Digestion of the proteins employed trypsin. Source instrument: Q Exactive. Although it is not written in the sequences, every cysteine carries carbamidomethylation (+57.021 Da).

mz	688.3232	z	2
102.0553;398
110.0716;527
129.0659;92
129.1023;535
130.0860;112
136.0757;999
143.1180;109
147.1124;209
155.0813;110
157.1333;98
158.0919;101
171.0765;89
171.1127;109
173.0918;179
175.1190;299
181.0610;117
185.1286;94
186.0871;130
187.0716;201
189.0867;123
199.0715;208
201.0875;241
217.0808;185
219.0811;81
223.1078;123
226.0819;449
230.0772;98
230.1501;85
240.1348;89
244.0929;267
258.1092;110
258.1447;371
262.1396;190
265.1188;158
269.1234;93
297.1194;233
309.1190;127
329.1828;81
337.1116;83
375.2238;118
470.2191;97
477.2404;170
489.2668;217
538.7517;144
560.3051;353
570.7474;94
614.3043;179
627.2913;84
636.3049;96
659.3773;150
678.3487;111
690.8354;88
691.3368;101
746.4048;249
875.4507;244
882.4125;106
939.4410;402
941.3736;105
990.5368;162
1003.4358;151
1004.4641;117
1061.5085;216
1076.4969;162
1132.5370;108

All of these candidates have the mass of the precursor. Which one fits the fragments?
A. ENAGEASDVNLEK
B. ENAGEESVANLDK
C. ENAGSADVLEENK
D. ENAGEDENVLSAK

Option: B; peptide: ENAGEESVANLDK. In terms of matched b and y ions, the counts are 5 for A, 11 for B, 4 for C and 5 for D.

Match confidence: 99%
Interpreted peaks:
147.11 y1
262.14 y2
375.22 y3
489.27 y4
560.31 y5
659.38 y6
746.40 y7
875.45 y8
1061.51 y10
1132.54 y11
244.09 b2
129.10 y1-H2O
130.09 y1-NH3
226.08 b2-H2O
297.12 b3-H2O
102.06 a1
240.13 int(SVA-H2O)
258.11 int(AGE)
258.14 int(SVA)